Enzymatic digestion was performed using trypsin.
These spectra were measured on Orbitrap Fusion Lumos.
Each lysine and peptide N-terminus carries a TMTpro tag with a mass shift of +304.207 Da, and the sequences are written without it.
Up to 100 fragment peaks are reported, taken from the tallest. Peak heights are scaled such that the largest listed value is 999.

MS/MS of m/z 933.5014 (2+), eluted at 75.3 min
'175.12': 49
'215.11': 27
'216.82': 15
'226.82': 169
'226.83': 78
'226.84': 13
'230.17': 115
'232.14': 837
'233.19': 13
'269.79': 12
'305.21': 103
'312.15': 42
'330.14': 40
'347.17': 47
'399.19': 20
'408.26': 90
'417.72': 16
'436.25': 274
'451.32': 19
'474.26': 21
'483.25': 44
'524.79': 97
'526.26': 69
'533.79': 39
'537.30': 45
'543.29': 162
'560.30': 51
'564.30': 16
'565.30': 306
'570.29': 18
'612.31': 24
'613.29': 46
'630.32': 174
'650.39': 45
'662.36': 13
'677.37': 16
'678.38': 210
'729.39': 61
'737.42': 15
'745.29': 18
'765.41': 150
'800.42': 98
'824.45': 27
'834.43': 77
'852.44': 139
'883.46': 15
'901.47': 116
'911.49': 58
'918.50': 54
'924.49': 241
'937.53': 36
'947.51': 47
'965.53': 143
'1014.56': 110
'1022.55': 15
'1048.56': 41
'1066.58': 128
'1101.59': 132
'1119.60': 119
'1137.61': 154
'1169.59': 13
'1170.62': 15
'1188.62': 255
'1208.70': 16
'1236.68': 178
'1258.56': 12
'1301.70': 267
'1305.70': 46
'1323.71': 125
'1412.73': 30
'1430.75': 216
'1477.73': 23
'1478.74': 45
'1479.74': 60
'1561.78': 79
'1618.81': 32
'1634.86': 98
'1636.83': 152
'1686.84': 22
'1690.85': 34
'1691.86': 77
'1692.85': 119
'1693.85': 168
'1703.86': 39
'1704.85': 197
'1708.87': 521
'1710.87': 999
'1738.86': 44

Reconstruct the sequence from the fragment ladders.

The neutral mass is 1864.988 Da for the 2+ precursor at m/z 933.5014.

Starting from water plus a proton (19.018), the y series reads from the C-terminus:
y1 175.12: +156.10 = R
y2 232.14: +57.02 = G
y3 347.17: +115.03 = D
y5 543.29: +196.12 = tentatively P + V, order unknown
y6 630.32: +87.03 = S
y7 729.39: +99.07 = V
y8 800.42: +71.03 = A
y9 901.47: +101.05 = T
y10 1014.56: +113.09 = L/I
y11 1101.59: +87.03 = S
y12 1188.62: +87.03 = S
y13 1301.70: +113.08 = L/I
y14 1430.75: +129.05 = E
Mass difference, last y ion to MH+: 435.25 = M with the terminal +304.21

b series, read from the N-terminus, beginning at a proton (1.007):
b1 436.25: +435.24 = M with the terminal +304.21
b2 565.30: +129.05 = E
b3 678.38: +113.08 = L/I
b4 765.41: +87.03 = S
b5 852.44: +87.03 = S
b6 965.53: +113.09 = L/I
b7 1066.58: +101.05 = T
b8 1137.61: +71.03 = A
b9 1236.68: +99.07 = V
b10 1323.71: +87.03 = S
b? 1634.86: +311.15 = unidentified residues
Whole peptide (MH+, less water) minus the last b ion: 213.12 = tentatively G + R, or N + V, order unknown

Putting the steps together: MELSSLTAVS[gap 196.12]DGR. This is not a full sequence. I and L are not distinguished.

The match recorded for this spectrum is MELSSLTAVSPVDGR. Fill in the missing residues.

PV weighs 196.121, for the gap of 196.12.
Its calculated mass is 1864.989 Da, and the precursor gives 1864.988.

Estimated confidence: 99%
Fragment ions:
175.12: y(1)
215.11: y(2)-NH3
232.14: y(2)
305.21: tag ion
312.15: internal PVD
330.14: y(3)-NH3
347.17: y(3)
399.19: internal SPVD
408.26: a(1)
436.25: b(1)
526.26: y(5)-NH3
537.30: a(2)
543.29: y(5)
565.30: b(2)
612.31: y(6)-H2O
613.29: y(6)-NH3
630.32: y(6)
650.39: a(3)
678.38: b(3)
729.39: y(7)
737.42: a(4)
765.41: b(4)
800.42: y(8)
824.45: a(5)
834.43: b(5)-H2O
852.44: b(5)
883.46: y(9)-H2O
901.47: y(9)
924.49: prec-H2O 2+
937.53: a(6)
947.51: b(6)-H2O
965.53: b(6)
1014.56: y(10)
1048.56: b(7)-H2O
1066.58: b(7)
1101.59: y(11)
1119.60: b(8)-H2O
1137.61: b(8)
1170.62: y(12)-H2O
1188.62: y(12)
1236.68: b(9)
1301.70: y(13)
1305.70: b(10)-H2O
1323.71: b(10)
1412.73: y(14)-H2O
1430.75: y(14)
1634.86: b(13)